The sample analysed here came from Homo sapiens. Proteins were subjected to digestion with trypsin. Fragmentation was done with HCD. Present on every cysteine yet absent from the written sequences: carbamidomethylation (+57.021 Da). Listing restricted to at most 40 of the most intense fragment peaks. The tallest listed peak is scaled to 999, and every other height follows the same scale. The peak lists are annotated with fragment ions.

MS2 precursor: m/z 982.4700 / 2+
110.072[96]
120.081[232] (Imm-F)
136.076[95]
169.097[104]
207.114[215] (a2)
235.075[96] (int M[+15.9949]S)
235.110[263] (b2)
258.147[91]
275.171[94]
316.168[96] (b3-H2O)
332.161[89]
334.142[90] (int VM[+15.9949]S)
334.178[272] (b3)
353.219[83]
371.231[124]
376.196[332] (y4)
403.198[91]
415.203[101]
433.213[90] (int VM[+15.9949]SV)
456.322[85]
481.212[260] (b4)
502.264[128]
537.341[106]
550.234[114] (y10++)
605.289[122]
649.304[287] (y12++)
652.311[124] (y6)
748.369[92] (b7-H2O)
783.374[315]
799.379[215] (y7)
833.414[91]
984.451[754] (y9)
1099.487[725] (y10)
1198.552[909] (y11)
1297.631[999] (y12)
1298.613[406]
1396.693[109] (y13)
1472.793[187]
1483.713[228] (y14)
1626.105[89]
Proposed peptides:
#1 SFVM[+15.9949]SVVVDGQFFEGSGR	99%
Modified residues: oxidation on M4
Calculated monoisotopic mass: 1962.9146 Da
Precursor error: +5.5 ppm
Explained intensity: 72%
Species: Homo sapiens
Residues the ladder does not order: S1-F2, G10-Q11, F13-E14, G15-R18